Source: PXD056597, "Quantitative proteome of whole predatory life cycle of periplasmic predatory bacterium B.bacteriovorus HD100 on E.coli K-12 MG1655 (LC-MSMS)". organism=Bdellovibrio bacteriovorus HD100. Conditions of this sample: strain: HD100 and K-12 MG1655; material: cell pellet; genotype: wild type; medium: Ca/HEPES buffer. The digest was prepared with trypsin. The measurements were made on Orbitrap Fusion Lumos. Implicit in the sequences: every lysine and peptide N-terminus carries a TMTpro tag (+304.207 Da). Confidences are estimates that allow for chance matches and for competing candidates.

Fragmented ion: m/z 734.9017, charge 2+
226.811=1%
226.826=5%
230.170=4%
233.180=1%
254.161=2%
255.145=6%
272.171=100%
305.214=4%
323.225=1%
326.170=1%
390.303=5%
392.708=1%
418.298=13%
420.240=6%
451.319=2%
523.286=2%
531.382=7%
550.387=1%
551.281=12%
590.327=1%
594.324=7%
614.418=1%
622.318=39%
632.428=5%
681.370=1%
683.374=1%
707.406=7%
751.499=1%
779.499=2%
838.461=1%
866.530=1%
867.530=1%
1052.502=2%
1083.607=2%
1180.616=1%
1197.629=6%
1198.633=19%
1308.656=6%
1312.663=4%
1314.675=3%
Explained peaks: 272.17 y2+ | 418.30 b1+ | 531.38 b2+ | 632.43 b3+ | 779.50 b4+ | 866.53 b5+ | 1197.63 b8+ | 254.16 y2-H2O+ | 255.15 y2-NH3+ | 614.42 b3-H2O+ | 390.30 a1+ | 751.50 a4+ | 305.21 cleaved tag
Possible sequences:
#1 ILTFSSEDPR (75%)
#2 LLTFSSEDPR (25%)
The sequence fits with Ile and with Leu.